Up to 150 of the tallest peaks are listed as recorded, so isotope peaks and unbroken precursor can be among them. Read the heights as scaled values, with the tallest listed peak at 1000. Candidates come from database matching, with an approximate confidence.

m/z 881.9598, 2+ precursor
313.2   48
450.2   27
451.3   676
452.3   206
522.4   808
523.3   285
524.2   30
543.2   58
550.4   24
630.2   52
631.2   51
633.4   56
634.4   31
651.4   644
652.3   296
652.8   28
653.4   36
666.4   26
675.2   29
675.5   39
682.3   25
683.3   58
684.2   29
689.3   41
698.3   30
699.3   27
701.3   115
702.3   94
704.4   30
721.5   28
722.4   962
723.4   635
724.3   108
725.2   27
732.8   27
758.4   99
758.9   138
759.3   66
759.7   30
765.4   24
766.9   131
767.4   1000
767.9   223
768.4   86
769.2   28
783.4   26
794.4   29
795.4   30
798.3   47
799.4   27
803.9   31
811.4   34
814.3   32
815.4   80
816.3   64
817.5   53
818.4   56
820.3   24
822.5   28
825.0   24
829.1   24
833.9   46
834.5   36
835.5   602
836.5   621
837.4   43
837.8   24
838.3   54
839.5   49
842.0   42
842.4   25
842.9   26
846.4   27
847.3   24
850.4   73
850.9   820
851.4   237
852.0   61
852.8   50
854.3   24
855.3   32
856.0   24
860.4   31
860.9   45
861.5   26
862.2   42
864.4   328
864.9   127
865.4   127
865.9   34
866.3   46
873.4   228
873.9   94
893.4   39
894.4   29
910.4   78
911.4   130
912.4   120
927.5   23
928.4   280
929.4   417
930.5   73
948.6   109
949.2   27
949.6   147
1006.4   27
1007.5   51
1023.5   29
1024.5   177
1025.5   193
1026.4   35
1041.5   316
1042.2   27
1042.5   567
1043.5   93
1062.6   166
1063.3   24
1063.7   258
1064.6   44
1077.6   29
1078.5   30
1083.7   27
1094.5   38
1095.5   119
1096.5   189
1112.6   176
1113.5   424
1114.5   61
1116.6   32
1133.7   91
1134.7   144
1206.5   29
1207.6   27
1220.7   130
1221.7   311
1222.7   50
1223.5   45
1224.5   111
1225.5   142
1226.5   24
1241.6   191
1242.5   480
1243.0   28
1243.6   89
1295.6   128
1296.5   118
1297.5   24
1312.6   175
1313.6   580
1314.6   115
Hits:
1. DDPSQSANLLAEAK(+304.21): 0.99
Chemical formula: C68[13C]7H124N18[15N]2O28
Monoisotopic mass: 1761.9069 Da
Error: -1.1 ppm
Explained intensity: 43%
Species: Staphylococcus aureus
Measured neutral mass: 1761.905 Da
Fragment matches:
451.3  y(1)+
452.3  y(1)+ iso1
522.4  y(2)+
523.3  y(2)+ iso1
543.2  b(5)+
630.2  b(6)+
633.4  y(3)-H2O+
651.4  y(3)+
652.3  y(3)+ iso1
683.3  b(7)-H2O+
701.3  b(7)+
722.4  y(4)+
767.4  y(12)++
798.3  b(8)-NH3+
799.4  b(8)-NH3+ iso1
815.4  b(8)+
835.5  y(5)+
910.4  b(9)-H2O+
911.4  b(9)-NH3+
928.4  b(9)+
948.6  y(6)+
1023.5  b(10)-H2O+
1024.5  b(10)-NH3+
1041.5  b(10)+
1062.6  y(7)+
1094.5  b(11)-H2O+
1095.5  b(11)-NH3+
1112.6  b(11)+
1133.7  y(8)+
1220.7  y(9)+
1224.5  b(12)-NH3+
1241.6  b(12)+
1295.6  b(13)-NH3+
1296.5  b(13)-NH3+ iso1
1312.6  b(13)+

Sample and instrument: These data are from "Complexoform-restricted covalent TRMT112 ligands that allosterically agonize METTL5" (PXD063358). The sample derives from Homo sapiens. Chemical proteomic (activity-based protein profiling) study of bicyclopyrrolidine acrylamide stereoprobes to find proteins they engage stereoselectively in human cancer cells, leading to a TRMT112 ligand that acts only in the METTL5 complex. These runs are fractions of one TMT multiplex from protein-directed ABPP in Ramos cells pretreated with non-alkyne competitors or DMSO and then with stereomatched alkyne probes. Proteins were proteolysed with trypsin. Fragmentation: CID. The fragment scans are low resolution (about ±0.5 m/z).